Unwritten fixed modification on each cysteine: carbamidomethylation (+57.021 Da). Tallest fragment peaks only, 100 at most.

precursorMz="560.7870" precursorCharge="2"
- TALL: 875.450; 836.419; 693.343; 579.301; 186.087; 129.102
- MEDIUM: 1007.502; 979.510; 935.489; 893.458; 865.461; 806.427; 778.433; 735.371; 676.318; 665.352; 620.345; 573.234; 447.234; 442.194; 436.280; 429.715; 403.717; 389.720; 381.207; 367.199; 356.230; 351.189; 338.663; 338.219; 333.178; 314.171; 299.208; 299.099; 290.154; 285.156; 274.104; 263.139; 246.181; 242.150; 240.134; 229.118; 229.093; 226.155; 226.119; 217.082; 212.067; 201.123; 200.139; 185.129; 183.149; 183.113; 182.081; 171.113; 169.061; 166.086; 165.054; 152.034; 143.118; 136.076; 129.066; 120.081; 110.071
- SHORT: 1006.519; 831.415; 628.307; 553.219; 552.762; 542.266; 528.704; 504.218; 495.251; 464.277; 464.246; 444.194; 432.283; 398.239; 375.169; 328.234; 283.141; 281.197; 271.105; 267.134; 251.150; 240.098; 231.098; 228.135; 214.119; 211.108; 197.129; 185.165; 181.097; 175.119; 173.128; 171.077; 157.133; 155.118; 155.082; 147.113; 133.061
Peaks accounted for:
y1 147.113
y2 246.181
y4 432.283
y6 620.345
y7 735.371
y8 836.419
y9 935.489
b2 186.087
b3 285.156
y1-H2O 129.102
b2-NH3 169.061
Assignment: GQVTDGMSVVK 0.99
Molecular formula: C46H81N13O17S
Calculated monoisotopic mass: 1119.5594 Da
Precursor mass error: +0.0 ppm
Protein match: Peptidyl-prolyl cis-trans isomerase 1 (cyn-1, P52009)
Position in protein: 155-165
Protein's organism: Caenorhabditis elegans
Precursor neutral mass: 1119.559 Da
Residues the ladder does not order: G1-Q2, G6-M7, S8-V9

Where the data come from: Material from Caenorhabditis elegans was analysed. Recorded for this sample: strain: syp-4::ha(ie29); gfp::cosa-1(meIs8); genotype: HA-tagged SYP-4, GFP-tagged COSA-1; material: meiotic nuclei from germline; time: young adult (48 hours after L1); medium: peptone-enriched nematode growth medium with E. coli OP50; treatment: bait: anti-HA antibody (SYP-4::HA); extract: anti-HA immunoprecipitation, in-gel digestion. Enzymatic digestion was performed using chymotrypsin.